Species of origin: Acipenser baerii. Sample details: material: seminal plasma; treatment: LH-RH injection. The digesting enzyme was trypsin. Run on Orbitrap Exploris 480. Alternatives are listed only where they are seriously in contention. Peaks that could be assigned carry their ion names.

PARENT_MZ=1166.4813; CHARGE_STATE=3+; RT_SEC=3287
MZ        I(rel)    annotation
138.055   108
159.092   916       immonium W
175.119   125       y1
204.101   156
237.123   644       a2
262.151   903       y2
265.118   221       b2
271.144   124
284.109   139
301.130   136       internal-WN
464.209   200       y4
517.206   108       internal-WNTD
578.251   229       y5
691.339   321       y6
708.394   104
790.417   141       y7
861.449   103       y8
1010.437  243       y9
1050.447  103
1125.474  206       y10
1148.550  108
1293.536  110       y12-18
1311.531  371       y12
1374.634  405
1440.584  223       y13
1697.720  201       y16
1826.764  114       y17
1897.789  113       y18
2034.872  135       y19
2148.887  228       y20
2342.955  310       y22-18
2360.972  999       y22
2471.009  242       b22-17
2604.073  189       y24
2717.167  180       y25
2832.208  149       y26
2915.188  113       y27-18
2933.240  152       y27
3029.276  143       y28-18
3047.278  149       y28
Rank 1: TYWNTDLNEPN(deam)NHAEGSLEGEDC(mmts)AVLNSN(deam)SR
Estimated confidence: low, 50%
Alternatives: TYWNTDLNEPNN(deam)HAEGSLEGEDC(mmts)AVLNSN(deam)SR (very low, 35%); TYWNTDLN(deam)EPNNHAEGSLEGEDC(mmts)AVLNSN(deam)SR (very low, 5%)